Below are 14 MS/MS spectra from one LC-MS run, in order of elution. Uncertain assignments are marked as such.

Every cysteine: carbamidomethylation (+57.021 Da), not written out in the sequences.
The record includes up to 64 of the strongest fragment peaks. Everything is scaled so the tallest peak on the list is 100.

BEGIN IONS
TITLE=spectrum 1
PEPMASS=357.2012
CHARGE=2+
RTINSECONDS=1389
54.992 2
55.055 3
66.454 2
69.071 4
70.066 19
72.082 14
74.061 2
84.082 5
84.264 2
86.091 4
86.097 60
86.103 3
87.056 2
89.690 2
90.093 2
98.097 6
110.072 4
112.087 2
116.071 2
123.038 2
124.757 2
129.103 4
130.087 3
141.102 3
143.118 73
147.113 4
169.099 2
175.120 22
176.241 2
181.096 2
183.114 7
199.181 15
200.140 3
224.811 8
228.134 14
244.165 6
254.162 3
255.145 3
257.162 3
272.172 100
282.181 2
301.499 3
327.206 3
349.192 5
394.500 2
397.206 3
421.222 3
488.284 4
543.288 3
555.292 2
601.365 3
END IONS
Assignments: nothing assigned
Potential peptides: unassigned
Measured neutral mass: 712.388 Da

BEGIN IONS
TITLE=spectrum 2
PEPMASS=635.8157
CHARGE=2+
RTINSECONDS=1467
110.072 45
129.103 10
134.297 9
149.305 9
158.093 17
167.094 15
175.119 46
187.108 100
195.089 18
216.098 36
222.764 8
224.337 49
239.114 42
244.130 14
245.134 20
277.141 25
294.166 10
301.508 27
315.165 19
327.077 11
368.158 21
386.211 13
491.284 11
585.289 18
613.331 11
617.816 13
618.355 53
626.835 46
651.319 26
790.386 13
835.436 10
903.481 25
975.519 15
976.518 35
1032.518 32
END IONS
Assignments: immonium H at 110.072, y1-NH3+ at 158.093, y1+ at 175.119, b2+ at 239.114, b3+ at 368.158, y9++ at 585.289, y5-NH3+ at 613.331, y6+ at 790.386, y7+ at 903.481, y8+ at 1032.518
Potential peptides:
1) THELCEQVVR - good, 95%
Modified residues: only the fixed ones | Monoisotopic mass: 1269.6136 Da | Measured neutral mass: 1269.617 Da

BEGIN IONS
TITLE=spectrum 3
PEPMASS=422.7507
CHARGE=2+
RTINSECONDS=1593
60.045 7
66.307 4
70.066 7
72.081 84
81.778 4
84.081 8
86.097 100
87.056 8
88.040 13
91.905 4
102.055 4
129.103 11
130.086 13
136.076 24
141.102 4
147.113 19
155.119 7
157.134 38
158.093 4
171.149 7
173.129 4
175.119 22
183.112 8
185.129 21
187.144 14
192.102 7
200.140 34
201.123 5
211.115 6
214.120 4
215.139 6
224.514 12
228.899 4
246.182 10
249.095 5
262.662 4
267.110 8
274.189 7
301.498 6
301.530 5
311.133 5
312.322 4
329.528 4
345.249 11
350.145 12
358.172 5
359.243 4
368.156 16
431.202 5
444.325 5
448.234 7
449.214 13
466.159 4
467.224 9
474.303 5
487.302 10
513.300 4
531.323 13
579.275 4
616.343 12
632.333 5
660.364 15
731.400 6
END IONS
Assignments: immonium S at 60.045, immonium V at 72.081, immonium L/I at 86.097, immonium E at 102.055, a2+ at 157.134, y1-NH3+ at 158.093, int SI-CO at 173.129, y1+ at 175.119, int SI-H2O at 183.112, b2+ at 185.129, int SI at 201.123, y2+ at 274.189, y4+ at 474.303, y5+ at 531.323, y6+ at 660.364, y7+ at 731.400
Potential peptides:
1) LAEGSIVR - good, 90%
Modified residues: none | Monoisotopic mass: 843.4814 Da | Organism: Streptomyces peucetius | Measured neutral mass: 843.487 Da

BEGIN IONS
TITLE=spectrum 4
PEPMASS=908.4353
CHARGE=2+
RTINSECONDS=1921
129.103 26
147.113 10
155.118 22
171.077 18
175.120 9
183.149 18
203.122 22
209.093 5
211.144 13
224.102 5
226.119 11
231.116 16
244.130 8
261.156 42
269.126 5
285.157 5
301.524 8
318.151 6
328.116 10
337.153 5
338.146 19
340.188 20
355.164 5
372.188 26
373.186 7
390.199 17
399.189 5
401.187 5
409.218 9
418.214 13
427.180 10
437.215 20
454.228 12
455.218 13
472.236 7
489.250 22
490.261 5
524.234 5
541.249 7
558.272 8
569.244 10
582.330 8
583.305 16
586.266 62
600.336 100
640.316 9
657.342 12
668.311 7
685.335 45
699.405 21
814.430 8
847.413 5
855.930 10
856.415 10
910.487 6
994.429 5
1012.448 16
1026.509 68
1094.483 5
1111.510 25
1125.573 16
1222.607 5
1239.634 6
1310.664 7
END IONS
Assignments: nothing assigned
Potential peptides: no peptide assigned
Measured neutral mass: 1814.856 Da

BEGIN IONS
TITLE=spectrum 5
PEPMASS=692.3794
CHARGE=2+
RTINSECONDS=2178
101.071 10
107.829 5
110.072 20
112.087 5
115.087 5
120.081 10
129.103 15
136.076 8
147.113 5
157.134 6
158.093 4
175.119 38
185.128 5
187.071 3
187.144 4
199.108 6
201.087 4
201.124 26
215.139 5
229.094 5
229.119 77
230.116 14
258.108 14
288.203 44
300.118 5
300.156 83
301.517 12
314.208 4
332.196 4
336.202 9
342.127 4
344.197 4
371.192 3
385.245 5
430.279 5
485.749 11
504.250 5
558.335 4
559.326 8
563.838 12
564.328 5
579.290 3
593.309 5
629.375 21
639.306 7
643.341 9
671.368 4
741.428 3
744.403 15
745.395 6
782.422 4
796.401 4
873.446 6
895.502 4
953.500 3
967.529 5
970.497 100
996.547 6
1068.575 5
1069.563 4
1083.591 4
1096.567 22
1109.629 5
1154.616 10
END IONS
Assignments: nothing assigned
Potential peptides: unassigned
Measured neutral mass: 1382.744 Da

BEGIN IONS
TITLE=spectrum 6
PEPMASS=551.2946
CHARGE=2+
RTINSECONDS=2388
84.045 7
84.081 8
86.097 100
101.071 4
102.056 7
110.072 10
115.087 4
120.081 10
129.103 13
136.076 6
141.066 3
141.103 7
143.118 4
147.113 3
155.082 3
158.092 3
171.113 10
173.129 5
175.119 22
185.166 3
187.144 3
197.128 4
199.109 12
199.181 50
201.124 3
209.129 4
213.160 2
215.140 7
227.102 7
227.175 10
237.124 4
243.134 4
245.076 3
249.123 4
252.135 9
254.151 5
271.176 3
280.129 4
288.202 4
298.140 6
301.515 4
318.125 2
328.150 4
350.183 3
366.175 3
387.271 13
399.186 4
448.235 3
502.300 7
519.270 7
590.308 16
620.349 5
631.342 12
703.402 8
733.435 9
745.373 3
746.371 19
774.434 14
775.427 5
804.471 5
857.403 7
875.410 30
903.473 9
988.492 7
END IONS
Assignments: immonium E-H2O at 84.045, immonium L/I at 86.097, immonium E at 102.056, y1-NH3+ at 158.092, y1+ at 175.119, int VL-CO at 185.166, a2+ at 199.181, int VL at 213.160, int LE-CO at 215.140, b2+ at 227.175, int LE at 243.134, int ED at 245.076, y2-NH3+ at 271.176, y2+ at 288.202, y3+ at 387.271, y4+ at 502.300, y5+ at 631.342, y6+ at 746.371, y7-H2O+ at 857.403, y7+ at 875.410, y8+ at 988.492
Potential peptides:
1) LLEDEDVLR - good, 90%
Modified residues: none | Monoisotopic mass: 1100.5714 Da | Measured neutral mass: 1100.575 Da

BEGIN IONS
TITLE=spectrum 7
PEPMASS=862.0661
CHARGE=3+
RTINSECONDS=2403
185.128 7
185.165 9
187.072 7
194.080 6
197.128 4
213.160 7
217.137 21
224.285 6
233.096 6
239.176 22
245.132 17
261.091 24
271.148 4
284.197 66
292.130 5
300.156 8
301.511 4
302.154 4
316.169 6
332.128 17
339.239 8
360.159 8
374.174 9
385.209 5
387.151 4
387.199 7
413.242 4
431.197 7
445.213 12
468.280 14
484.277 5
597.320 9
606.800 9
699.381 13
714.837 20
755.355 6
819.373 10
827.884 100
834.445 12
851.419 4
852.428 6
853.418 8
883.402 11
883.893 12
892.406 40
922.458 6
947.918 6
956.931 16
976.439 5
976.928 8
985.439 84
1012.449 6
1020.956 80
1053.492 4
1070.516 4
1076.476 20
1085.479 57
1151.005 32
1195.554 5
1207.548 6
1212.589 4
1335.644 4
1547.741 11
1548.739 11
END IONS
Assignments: nothing assigned
Potential peptides: unidentified
Measured neutral mass: 2583.176 Da

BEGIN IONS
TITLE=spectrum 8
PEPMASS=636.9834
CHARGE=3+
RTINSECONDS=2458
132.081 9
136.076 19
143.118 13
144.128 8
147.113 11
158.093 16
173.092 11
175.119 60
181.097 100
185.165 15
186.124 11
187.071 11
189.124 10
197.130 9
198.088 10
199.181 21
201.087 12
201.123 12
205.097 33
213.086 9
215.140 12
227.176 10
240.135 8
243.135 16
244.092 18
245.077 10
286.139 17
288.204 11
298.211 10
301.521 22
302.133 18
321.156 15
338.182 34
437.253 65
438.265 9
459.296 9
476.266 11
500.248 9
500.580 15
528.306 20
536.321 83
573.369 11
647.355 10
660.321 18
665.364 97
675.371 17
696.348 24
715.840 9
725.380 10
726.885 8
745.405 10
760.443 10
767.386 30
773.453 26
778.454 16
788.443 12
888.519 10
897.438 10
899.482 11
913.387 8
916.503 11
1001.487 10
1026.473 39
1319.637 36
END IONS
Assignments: nothing assigned
Potential peptides: no confident match
Measured neutral mass: 1907.928 Da

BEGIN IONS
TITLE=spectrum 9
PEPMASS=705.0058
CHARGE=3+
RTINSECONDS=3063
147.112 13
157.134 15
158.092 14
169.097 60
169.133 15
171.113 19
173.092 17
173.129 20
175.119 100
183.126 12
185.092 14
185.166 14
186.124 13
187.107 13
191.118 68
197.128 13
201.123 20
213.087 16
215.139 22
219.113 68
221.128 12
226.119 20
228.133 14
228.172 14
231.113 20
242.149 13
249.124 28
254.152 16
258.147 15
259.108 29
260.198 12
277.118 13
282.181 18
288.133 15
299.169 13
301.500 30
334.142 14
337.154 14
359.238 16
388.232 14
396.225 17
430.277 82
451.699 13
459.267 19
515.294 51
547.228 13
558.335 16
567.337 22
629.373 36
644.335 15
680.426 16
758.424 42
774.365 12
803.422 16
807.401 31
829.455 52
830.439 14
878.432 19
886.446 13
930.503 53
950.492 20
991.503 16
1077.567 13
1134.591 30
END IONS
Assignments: nothing assigned
Potential peptides: no reliable match
Measured neutral mass: 2111.996 Da

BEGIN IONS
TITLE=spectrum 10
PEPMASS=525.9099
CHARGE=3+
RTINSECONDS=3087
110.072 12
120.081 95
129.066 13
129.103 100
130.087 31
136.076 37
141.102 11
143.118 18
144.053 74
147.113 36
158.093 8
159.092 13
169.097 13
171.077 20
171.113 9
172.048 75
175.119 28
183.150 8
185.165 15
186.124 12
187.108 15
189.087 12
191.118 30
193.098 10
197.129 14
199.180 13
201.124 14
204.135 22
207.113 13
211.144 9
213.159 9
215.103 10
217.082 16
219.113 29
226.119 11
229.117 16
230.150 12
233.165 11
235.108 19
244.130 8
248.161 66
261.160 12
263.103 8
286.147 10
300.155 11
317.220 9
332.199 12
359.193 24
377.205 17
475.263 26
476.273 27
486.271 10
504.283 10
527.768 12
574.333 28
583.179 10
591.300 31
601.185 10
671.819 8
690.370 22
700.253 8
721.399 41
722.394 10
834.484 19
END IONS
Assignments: nothing assigned
Potential peptides: no reliable match
Measured neutral mass: 1574.708 Da

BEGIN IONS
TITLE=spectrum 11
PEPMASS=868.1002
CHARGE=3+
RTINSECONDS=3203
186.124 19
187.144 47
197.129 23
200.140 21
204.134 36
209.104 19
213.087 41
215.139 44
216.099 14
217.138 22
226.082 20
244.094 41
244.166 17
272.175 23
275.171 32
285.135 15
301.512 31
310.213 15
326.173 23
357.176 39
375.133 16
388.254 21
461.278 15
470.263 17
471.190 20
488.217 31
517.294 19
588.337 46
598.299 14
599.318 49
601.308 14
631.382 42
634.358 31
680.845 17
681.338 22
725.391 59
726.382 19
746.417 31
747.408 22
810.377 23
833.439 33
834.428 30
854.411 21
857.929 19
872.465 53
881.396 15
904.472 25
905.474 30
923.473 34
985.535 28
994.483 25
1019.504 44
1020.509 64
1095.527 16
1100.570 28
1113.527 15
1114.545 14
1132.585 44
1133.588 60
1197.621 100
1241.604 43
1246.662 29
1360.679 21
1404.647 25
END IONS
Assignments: nothing assigned
Potential peptides: no confident match
Measured neutral mass: 2601.279 Da

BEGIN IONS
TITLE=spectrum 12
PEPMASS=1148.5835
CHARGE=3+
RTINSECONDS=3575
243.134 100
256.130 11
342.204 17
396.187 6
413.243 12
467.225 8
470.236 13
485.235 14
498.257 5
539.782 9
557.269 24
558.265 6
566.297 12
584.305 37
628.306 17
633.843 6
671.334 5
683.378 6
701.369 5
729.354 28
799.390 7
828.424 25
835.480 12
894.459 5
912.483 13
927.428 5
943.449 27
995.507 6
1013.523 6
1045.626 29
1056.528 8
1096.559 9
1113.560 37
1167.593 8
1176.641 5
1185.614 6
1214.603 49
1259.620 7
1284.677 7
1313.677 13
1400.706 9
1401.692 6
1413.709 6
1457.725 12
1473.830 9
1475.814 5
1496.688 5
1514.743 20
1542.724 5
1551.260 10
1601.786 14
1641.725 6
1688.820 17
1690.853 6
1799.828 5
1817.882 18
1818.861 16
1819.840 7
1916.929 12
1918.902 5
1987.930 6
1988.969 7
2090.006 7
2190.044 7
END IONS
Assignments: nothing assigned
Potential peptides: not identified
Measured neutral mass: 3442.729 Da

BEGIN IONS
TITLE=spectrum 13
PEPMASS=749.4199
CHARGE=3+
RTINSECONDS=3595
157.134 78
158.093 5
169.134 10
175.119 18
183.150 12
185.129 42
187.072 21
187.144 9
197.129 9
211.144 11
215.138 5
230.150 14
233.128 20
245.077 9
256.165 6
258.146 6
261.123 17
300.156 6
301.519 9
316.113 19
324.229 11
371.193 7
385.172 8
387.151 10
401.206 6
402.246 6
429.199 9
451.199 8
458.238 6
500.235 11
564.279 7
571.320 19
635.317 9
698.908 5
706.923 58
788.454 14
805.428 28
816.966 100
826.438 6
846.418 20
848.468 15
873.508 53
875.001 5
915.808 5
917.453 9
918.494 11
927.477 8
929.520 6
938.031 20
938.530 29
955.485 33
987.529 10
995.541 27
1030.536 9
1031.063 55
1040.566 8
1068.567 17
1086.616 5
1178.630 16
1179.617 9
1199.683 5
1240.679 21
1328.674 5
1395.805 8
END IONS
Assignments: nothing assigned
Potential peptides: no confident match
Measured neutral mass: 2245.238 Da

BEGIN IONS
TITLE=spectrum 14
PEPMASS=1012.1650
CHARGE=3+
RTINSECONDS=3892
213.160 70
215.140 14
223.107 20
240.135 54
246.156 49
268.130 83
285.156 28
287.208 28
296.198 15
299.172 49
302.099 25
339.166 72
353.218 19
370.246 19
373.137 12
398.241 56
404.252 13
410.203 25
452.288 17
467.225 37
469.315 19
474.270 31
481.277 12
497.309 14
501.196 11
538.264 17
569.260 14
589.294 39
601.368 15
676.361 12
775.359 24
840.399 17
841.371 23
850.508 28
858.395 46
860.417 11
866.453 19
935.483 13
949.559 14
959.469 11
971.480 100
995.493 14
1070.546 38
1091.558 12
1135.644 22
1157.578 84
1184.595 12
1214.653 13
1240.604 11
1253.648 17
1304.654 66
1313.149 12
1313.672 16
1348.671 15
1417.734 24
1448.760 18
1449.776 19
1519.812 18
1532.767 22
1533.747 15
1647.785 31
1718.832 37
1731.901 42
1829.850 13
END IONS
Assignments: nothing assigned
Potential peptides: none found
Measured neutral mass: 3033.473 Da

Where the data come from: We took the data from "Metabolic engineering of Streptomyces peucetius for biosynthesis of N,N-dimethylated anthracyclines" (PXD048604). The sample was prepared from Streptomyces peucetius subsp. caesius. Protease used: trypsin. For these measurements the instrument was Q Exactive HF and fragmentation was done by HCD.